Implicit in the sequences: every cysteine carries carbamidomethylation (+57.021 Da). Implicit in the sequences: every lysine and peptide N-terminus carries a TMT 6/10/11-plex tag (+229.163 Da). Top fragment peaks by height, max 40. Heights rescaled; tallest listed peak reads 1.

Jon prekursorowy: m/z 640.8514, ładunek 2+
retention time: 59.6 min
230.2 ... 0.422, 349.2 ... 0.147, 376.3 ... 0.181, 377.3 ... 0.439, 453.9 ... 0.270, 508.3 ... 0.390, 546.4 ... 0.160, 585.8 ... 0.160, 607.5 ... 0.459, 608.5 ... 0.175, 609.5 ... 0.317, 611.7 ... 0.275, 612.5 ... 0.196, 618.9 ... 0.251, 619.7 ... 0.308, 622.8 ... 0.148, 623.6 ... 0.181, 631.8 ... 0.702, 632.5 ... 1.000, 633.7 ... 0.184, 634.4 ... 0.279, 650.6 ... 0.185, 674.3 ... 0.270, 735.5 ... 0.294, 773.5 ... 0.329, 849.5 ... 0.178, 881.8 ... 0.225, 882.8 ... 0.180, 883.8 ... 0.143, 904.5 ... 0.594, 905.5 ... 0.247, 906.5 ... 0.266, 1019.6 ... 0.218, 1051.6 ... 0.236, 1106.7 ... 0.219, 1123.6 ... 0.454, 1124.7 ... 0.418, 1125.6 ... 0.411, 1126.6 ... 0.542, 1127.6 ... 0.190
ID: FMVQNGLSR [almost certain, 99%]
Monoisotopic mass: 1279.6910 Da | Mass error: -2.1 ppm | Cleavages seen: 8 of 8 | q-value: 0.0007 | Protein: Pyruvate carboxylase, mitochondrial (PC, P11498) | Position in protein: 920-928 | Termini: one end was not made by the enzyme | Order taken from the database: none
Peaks accounted for: 349.2 is a(1), 377.3 is b(1), 508.3 is b(2), 546.4 is y(5), 607.5 is b(3), 608.5 is b(3) isotope, 631.8 is parent-H2O²⁺, 674.3 is y(6), 735.5 is b(4), 773.5 is y(7), 849.5 is b(5), 904.5 is y(8), 905.5 is y(8) isotope, 906.5 is b(6), 1019.6 is b(7), 1106.7 is b(8)

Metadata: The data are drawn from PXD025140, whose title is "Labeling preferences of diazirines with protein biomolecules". The specimen is from Homo sapiens. The digestion used trypsin. Which instrument and fragmentation? Orbitrap Fusion and CID. Fragment tolerance: 0.5 m/z.